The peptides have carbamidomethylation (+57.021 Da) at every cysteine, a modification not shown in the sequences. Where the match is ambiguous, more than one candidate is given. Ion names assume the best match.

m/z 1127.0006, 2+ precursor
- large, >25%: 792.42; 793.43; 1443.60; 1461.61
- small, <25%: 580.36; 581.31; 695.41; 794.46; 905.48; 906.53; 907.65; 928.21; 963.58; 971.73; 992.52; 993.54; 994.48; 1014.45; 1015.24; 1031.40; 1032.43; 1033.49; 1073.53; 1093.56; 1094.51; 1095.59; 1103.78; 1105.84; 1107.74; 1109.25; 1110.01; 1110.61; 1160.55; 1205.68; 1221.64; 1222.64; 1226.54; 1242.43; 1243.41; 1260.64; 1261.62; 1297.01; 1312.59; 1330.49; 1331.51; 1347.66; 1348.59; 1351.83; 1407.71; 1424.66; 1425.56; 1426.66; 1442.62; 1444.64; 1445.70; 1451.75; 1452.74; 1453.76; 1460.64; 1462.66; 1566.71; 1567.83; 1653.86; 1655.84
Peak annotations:
580.36 y4
695.41 y5 +D
792.42 y6 +P
905.48 y7 +L
992.52 y8 +S
1093.56 y9 +T
1222.64 y10 +Q[Deamidated]
1452.74 y12 +TE
1567.83 y13 +D
1031.40 b9
1160.55 b10 +Q[Deamidated]
1348.59 b12 +TS
1461.61 b13 +L
1205.68 y10-NH3
1014.45 b9-NH3
1330.49 b12-H2O
1331.51 b12-NH3
1443.60 b13-H2O
906.53 y7 isotope
1444.64 b13-H2O isotope
1453.76 y12 isotope
1462.66 b13 isotope
Assignment: FYSSNSDTEQ[Deamidated]TSLPDYIER
Estimated probability: 0.45
Alternatives: FYSSN[Deamidated]SDTEQTSLPDYIER - 0.30; FYSSNSDTEQTSLPDYIER isolated at M+1 - 0.15

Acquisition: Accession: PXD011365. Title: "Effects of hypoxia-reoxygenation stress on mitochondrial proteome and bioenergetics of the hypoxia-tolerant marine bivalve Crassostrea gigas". Organism: Magallana gigas. Sample details: material: gill mitochondria; extract: phosphoprotein-enriched mitochondrial proteins. Proteins were digested with trypsin. Fragment masses are of low resolution, good to about 0.5 m/z.